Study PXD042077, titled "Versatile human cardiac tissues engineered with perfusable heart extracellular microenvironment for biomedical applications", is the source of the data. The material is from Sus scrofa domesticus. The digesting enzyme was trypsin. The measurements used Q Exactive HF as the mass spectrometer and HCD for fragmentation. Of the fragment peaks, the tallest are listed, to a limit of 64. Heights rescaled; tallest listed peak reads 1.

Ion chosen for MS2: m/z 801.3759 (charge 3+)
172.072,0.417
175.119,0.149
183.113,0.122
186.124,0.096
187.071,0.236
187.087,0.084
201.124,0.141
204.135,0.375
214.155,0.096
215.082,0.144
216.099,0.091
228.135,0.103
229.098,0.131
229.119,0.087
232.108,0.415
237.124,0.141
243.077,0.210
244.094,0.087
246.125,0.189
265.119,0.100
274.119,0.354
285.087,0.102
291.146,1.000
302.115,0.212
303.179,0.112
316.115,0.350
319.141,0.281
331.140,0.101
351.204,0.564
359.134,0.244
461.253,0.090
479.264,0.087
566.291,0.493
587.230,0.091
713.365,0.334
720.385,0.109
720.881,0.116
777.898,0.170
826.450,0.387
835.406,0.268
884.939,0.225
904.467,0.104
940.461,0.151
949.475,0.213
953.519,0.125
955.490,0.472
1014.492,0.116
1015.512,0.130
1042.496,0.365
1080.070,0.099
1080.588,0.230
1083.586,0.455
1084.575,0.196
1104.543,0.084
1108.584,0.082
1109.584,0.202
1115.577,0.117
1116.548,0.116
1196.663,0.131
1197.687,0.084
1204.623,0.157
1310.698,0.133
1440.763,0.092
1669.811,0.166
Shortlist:
1) [Carbamidomethyl]-NFGEEVDDENLKELFSQFGK (65%)
Peak identities: a2 (291.146), y3 (351.204), y5 (566.291), y8 (955.490), y9 (1083.586), b1 (172.072), y7 (826.450), y2 (204.135), y18++ (1042.496), int. GEE (316.115), y6 (713.365), b2 (319.141), y14++ (835.406), b3-NH3 (359.134), int. GE (187.071), y15++ (884.939), y16++ (949.475), b2-NH3 (302.115), y13++ (777.898), y14 (1669.811), y16-H2O++ (940.461), int. EV-CO (201.124), y11 (1310.698), y10 (1196.663), y12++ isotope (720.881), y12++ (720.385), int. NL (228.135), y2-H2O (186.124), int. SQ (216.099), y4-H2O (461.253), int. EN (244.094), int. EV (229.119), y4 (479.264)